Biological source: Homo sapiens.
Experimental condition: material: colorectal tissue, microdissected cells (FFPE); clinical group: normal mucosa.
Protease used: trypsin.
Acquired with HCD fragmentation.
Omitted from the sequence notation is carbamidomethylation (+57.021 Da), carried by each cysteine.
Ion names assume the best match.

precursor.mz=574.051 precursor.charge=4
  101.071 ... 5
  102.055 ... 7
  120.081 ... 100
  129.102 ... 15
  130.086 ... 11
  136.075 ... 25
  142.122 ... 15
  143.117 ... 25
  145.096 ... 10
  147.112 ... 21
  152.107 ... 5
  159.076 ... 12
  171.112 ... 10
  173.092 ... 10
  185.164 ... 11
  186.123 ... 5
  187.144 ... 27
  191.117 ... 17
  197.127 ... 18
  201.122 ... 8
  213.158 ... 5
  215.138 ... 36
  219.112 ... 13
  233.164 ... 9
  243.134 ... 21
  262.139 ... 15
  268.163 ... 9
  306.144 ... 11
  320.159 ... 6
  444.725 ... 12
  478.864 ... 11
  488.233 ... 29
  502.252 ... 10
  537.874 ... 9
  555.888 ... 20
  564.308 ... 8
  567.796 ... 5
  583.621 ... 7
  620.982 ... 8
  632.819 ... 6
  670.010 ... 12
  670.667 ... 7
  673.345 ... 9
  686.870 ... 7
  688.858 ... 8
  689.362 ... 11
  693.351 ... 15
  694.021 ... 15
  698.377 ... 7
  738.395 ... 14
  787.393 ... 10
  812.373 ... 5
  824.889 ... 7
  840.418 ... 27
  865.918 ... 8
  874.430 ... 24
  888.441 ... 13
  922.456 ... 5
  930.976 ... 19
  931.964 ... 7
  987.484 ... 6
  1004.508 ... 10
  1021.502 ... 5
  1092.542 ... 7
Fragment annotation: {"y1+": 147.112, "y2+": 262.139, "y4+": 488.233, "y6+": 673.345, "y7+": 787.393, "y8+": 888.441, "y8++": 444.725, "y16++": 874.430, "y17++": 930.976, "y17+++": 620.982, "y18++": 1004.508, "y18+++": 670.010, "b2+": 215.138, "y1-H2O+": 129.102, "y1-NH3+": 130.086, "y16-NH3++": 865.918, "y17-NH3++": 922.456, "b2-H2O+": 197.127, "b3-H2O+": 268.163, "a2+": 187.144, "int TA-CO": 145.096, "int TA": 173.092, "int IV-CO": 185.164, "int GK": 186.123, "int AF-CO": 191.117, "int VT": 201.122, "int IV": 213.158, "int AF": 219.112, "int TAF": 320.159, "imm. E": 102.055, "imm. F": 120.081}
Sequences that fit:
* ITAFIVERDFGGVTNGKPEDK: almost certain
Theoretical neutral mass: 2292.1750 Da
Intensity explained: 58%
Organism: Homo sapiens
Observed mass: 2292.175 Da
Residues the ladder does not order: I1-T2, V6-V13, G16-K17, P18-E19